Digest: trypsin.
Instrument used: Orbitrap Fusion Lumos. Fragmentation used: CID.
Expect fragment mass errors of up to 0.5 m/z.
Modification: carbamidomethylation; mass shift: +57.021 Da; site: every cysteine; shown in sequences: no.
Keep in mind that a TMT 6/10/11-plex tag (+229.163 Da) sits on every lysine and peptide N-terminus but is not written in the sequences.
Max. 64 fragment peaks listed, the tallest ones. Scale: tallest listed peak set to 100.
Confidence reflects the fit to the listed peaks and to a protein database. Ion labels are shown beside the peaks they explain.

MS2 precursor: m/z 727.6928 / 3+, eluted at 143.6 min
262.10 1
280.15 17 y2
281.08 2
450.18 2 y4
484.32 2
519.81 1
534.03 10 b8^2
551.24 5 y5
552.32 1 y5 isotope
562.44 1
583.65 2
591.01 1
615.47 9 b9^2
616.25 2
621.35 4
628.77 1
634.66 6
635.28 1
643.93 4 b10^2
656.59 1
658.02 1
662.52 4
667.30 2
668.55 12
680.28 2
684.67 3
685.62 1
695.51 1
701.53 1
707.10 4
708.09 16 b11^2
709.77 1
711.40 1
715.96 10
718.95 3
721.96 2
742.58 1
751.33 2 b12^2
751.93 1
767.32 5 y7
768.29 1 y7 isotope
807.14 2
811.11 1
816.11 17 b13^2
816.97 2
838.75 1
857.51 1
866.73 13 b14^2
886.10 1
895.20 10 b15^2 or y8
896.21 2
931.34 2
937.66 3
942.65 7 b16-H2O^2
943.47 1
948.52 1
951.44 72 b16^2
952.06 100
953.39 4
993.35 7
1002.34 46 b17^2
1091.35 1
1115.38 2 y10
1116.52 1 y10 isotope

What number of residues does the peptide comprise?
It has 18 residues.

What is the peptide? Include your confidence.
TGLSIHEVYGQSETGITC
Estimated confidence: confident

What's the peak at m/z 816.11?
m/z 816.11 is labelled b13^2, which refers to the first 13 residues (TGLSIHEVYGQSE), charge 2+.

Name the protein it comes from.
medium-chain acyl-CoA ligase (Acsm1, A0A0G2K125), residues 439 to 456.